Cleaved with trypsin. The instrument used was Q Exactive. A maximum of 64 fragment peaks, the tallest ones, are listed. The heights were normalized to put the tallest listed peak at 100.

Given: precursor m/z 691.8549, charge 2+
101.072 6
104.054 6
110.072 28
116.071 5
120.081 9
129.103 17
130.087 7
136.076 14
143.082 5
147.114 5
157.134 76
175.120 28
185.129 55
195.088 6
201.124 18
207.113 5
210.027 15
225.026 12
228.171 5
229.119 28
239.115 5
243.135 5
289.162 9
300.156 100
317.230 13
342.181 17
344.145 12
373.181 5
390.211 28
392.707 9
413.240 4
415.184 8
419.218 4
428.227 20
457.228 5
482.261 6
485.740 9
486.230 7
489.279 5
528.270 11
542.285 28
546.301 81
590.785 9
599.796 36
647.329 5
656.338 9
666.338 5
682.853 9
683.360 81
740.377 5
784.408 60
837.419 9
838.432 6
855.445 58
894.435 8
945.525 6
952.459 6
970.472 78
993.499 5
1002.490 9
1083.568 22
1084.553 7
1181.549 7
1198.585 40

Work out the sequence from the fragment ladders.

Neutral precursor mass: 1381.695 Da, from m/z 691.8549 at charge 2+.

y series, read from the C-terminus, beginning at water plus a proton (19.018):
y1 175.120: +156.102 = R
y2 289.162: +114.042 = N
y3 390.211: +101.049 = T
y4 489.279: +99.068 = V
y5 546.301: +57.022 = G
y6 683.360: +137.059 = H
y7 784.408: +101.048 = T
y8 855.445: +71.037 = A
y9 970.472: +115.027 = D
y11 1198.585: +228.113 = possibly D + L/I, or E + V, or M + P (order not shown)
Remaining mass between the last y ion and MH+: 184.12 = possibly A + L/I (order not shown)

Start at 1.007 (a proton) and follow the b series from the N-terminus:
b2 185.129: +184.122 = possibly A + L/I (order not shown)
b3 300.156: +115.027 = D
b4 413.240: +113.084 = L/I
b5 528.270: +115.030 = D
b(n) 837.419: +309.149 = a gap that this step does not resolve
b(n) 894.435: +57.016 = G
b(n) 993.499: +99.064 = V
Remaining mass between the last b ion and MH+ - H2O: 371.19 = a gap that this step does not resolve

So far the sequence reads (184.122 Da)DLDATHGVTNR, with masses in place of the unread parts. Leu and Ile weigh the same, so both are written L.

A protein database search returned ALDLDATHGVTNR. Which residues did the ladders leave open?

AL accounts for the 184.122 gap (calc. 184.121).
Peptide mass: 1381.695 Da (calculated).

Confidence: 0.99
Annotation: imm H (110.072) | a2 (157.134) | y1 (175.120) | b2 (185.129) | int. HG (195.088) | int. VT (201.124) | int. LD (229.119) | int. TH (239.115) | y2 (289.162) | b3 (300.156) | y6++ (342.181) | int. DLD (344.145) | y3-NH3 (373.181) | y3 (390.211) | y7++ (392.707) | b4 (413.240) | int. DLDA (415.184) | y8-H2O++ (419.218) | y8++ (428.227) | int. LDLD (457.228) | y9++ (485.740) | y4 (489.279) | b5 (528.270) | y10++ (542.285) | y5 (546.301) | y11-H2O++ (590.785) | y11++ (599.796) | y12-H2O++ (647.329) | y12++ (656.338) | y6-NH3 (666.338) | precursor-H2O++ (682.853) | y6 (683.360) | y7 (784.408) | b8 (837.419) | y8 (855.445) | b9 (894.435) | y9-H2O (952.459) | y9 (970.472) | b10 (993.499) | y11-NH3 (1181.549) | y11 (1198.585)